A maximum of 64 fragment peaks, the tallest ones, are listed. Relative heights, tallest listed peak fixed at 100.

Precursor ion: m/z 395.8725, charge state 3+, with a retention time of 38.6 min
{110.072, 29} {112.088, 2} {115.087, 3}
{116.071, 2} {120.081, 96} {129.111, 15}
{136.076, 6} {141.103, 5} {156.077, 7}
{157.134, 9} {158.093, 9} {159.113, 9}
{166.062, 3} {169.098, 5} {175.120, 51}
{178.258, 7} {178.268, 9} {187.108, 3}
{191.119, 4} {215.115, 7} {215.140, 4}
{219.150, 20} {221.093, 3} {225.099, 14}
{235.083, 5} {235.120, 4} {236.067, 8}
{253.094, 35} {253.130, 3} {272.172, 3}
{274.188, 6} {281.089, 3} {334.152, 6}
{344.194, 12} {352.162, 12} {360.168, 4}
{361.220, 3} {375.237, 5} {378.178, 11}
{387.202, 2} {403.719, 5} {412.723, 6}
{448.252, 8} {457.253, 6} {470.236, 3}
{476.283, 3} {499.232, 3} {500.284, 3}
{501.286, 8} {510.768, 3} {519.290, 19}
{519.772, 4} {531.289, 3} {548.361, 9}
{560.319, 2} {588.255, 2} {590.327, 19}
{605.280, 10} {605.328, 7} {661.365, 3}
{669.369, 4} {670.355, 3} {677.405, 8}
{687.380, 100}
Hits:
1. FVDHPAASSVR 99%
Modifications: none | Calculated mass: 1184.5938 Da | Precursor error: +1.6 ppm | Backbone bonds with an ion: 10 of 10 | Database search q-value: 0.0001 | Stretches of unproven order: none
Peak labels: 110.072 = imm H, 112.088 = imm R-NH3, 120.081 = imm F, 141.103 = internal-PA-CO, 158.093 = y1-NH3, 159.113 = internal-SV-CO, 169.098 = internal-PA, 175.120 = y1, 187.108 = internal-SV, 219.150 = a2, 225.099 = internal-DH-CO, 235.120 = internal-HP, 253.094 = internal-DH, 274.188 = y2, 344.194 = y7²⁺, 352.162 = internal-VDH, 361.220 = y3, 403.719 = y8-H2O²⁺, 412.723 = y8²⁺, 448.252 = y4, 470.236 = y9²⁺, 499.232 = b4, 510.768 = y10-H2O²⁺, 519.290 = y5, 519.772 = y10²⁺, 590.327 = y6, 669.369 = y7-H2O, 670.355 = y7-NH3, 687.380 = y7

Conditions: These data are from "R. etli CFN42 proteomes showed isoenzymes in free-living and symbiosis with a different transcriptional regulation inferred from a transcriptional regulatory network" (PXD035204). Organism: Rhizobium etli CFN 42. Sample conditions: strain: CFN42; material: free-living cells; setting: free-living culture; time: 6 h growth; medium: minimal medium with ammonium chloride and succinate. Digest: trypsin. Mass spectrometer LTQ, fragmentation HCD.